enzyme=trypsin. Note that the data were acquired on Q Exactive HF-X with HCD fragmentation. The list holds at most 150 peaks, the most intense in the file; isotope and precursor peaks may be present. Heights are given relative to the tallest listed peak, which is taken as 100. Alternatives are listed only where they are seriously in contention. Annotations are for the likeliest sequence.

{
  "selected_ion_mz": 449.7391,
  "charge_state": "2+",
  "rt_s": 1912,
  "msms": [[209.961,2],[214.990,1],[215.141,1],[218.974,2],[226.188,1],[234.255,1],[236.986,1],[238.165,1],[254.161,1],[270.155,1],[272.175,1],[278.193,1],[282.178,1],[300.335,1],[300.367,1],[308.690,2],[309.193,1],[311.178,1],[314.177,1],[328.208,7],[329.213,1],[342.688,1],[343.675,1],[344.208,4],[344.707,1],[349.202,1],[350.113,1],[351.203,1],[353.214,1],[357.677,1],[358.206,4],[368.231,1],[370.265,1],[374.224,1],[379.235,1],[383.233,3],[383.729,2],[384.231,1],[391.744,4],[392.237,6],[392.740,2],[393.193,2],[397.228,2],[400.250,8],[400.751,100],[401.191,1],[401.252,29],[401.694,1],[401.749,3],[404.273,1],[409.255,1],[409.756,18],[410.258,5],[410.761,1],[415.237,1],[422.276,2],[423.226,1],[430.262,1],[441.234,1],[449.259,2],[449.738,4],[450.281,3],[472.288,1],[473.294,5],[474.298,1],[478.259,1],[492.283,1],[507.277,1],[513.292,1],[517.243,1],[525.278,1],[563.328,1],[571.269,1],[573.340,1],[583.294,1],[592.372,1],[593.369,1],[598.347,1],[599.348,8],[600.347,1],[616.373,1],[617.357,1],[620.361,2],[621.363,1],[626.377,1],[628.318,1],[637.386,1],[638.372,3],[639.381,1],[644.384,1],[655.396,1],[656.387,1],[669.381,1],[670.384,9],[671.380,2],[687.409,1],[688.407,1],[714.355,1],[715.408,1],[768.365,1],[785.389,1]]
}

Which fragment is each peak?
| m/z | ion |
|---|---|
| 328.208 | y2 +FR(+6.02) |
| 714.355 | y5 +GR(+6.02)S(+79.97) |
| 357.677 | y5(2+) |
| 785.389 | y6 +A |
| 393.193 | y6(2+) |
| 404.273 | b4 |
| 571.269 | b5 +S(+79.97) |
| 311.178 | y2-NH3 |
| 397.228 | y3-H3PO4 |
| 616.373 | y5-H3PO4 |
| 308.690 | y5-H3PO4(2+) |
| 687.409 | y6-H3PO4 |
| 768.365 | y6-NH3 |
| 344.208 | y6-H3PO4(2+) |
| 473.294 | b5-H3PO4 |
| 620.361 | b6-H3PO4 |
| 400.751 | precursor-H3PO4(2+) |
| 449.738 | precursor(2+) |
| 309.193 | y5-H3PO4(2+) M+1 |
| 329.213 | y2 M+1 |
| 344.707 | y6-H3PO4(2+) M+1 |
| 401.252 | precursor-H3PO4(2+) M+1 |
| 401.749 | precursor-H3PO4(2+) M+2 |
| 474.298 | b5-H3PO4 M+1 |
| 621.363 | b6-H3PO4 M+1 |
| 688.407 | y6-H3PO4 M+1 |

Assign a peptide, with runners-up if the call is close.
LAGR(+6.02)S(+79.97)FR(+6.02) (confidence 99%)